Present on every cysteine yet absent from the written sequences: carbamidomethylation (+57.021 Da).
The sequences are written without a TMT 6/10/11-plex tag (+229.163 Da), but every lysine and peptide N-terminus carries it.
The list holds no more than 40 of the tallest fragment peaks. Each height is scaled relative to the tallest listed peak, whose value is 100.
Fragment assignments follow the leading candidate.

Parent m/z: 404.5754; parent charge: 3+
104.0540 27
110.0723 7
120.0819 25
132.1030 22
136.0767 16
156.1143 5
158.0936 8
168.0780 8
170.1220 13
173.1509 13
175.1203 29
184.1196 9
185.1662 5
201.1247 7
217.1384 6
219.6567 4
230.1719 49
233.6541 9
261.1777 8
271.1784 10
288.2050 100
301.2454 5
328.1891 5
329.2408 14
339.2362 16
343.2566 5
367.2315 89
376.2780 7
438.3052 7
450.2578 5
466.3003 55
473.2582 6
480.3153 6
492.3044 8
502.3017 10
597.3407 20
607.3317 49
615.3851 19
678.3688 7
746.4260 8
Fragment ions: y1 +R 175.1203; y2 +L 288.2050; y4 +VD 502.3017; y5 +L 615.3851; y6 +M 746.4260; b1 +H 367.2315; b1^2+ 184.1196; b2 +V 466.3003; b2^2+ 233.6541; b3 +M 597.3407; y1-NH3 158.0936; y2-NH3 271.1784; a1 339.2362; a2 438.3052; LVD internal 328.1891; imm(M) 104.0540; imm(H) 110.0723; intact tag 230.1719
Candidate sequences:
* HVMLVDLR, probability 0.99
Chemical formula: C51[13C]4H95N14[15N]O13S | Error: -1.3 ppm | Matched intensity: 66% | Bonds covered: 6 of 7 | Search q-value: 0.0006 | Protein match: Serine hydroxymethyltransferase (glyA, Q0K7W0) | Organism: Cupriavidus necator | Measured neutral mass: 1210.704 Da | Specificity: one end was not made by the enzyme | Residues the ladder does not order: V5-D6

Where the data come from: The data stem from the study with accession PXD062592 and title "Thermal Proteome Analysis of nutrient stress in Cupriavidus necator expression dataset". Organism(s): Cupriavidus necator H16. Sample details: strain: H16; material: cells. enzyme=trypsin. The instrument was Q Exactive. Charge deconvolution was applied to those fragments whose charge was readable.